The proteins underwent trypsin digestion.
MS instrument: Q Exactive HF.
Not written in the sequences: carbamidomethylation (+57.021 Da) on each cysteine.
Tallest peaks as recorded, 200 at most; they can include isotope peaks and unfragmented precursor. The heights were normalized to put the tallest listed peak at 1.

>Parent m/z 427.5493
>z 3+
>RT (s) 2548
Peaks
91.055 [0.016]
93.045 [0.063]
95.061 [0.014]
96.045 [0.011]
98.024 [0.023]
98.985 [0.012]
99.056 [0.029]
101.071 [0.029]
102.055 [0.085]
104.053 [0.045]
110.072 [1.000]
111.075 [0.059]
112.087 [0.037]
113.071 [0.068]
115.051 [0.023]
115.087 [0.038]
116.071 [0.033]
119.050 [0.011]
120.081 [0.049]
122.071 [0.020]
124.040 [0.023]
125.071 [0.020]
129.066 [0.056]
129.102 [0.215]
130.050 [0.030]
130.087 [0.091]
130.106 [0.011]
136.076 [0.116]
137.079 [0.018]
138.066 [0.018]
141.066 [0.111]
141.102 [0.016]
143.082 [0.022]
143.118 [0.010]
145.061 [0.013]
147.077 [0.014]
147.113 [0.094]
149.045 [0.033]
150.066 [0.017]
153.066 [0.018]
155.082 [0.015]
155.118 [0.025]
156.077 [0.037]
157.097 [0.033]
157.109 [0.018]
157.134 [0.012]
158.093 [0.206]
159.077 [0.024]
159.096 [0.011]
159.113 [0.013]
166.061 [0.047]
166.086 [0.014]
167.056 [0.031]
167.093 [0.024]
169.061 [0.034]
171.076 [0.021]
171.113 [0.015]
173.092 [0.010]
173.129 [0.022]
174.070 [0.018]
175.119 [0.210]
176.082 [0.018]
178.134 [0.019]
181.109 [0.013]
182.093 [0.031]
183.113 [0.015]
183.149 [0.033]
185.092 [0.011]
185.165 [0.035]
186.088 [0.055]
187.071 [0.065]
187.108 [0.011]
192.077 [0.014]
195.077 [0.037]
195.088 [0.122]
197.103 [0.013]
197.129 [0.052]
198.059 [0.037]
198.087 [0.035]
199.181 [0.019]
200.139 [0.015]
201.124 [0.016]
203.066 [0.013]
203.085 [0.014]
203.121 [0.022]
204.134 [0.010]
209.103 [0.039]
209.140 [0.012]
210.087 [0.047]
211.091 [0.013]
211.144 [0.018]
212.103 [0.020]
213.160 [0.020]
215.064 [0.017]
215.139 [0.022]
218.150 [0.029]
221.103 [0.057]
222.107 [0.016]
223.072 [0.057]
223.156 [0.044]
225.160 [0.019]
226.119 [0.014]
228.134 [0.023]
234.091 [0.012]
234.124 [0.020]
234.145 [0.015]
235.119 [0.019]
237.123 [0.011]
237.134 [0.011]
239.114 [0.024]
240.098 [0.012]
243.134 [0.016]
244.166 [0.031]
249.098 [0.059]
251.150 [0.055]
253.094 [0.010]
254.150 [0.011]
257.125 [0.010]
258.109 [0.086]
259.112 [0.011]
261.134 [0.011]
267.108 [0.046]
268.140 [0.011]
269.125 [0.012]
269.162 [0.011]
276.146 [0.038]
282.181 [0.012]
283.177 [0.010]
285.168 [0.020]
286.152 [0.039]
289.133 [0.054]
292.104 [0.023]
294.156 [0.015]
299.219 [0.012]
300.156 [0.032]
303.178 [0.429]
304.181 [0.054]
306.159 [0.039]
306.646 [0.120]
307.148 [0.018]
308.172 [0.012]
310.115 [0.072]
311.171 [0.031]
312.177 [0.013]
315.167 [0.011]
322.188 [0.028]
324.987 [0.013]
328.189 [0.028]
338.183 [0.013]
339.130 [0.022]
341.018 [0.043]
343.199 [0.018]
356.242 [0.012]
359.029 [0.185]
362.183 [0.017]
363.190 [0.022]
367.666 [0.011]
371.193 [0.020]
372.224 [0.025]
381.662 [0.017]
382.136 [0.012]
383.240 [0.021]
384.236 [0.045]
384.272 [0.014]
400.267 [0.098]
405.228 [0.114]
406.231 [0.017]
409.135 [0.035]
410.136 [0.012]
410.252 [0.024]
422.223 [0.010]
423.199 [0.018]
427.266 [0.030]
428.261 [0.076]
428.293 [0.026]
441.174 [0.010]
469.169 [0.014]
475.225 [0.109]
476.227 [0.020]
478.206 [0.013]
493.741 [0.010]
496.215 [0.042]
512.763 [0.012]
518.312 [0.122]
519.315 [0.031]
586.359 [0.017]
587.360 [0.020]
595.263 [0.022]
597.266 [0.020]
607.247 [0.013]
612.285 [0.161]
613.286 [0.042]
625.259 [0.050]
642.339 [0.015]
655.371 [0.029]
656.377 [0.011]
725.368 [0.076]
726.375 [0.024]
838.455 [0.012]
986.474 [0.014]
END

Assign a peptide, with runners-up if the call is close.
NAAGEIIHGDQR
Probability correct: 0.99
Lower-ranked matches: n/a

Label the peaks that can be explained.
imm H 110.072 | y(2) 303.178 | y(1) 175.119 | a(2) 158.093 | y(5) 612.285 | y(5)++ 306.646 | y(4) 475.225 | internal-AGE 258.109 | imm E 102.055 | y(6) 725.368 | internal-HGD 310.115 | imm H 13C 111.075 | b(2) 186.088 | y(2) 13C 304.181 | y(5) 13C 613.286 | y(2)-NH3 286.152 | imm R-NH3 112.087 | b(2)-NH3 169.061 | internal-GEI 300.156 | imm Q 101.071 | y(6) 13C 726.375 | b(3)-H2O 239.114 | y(6)++ 363.190 | y(5)-NH3 595.263 | y(2)-H2O 285.168 | internal-AGEI 371.193 | y(4) 13C 476.227 | y(1)-H2O 157.109 | y(5)++ 13C 307.148 | internal-IHGD 423.199 | internal-IHG 308.172 | y(7) 838.455 | b(3)-NH3 240.098 | y(9)++ 512.763 | internal-AGE 13C 259.112 | a(2) 13C 159.096 | b(3) 257.125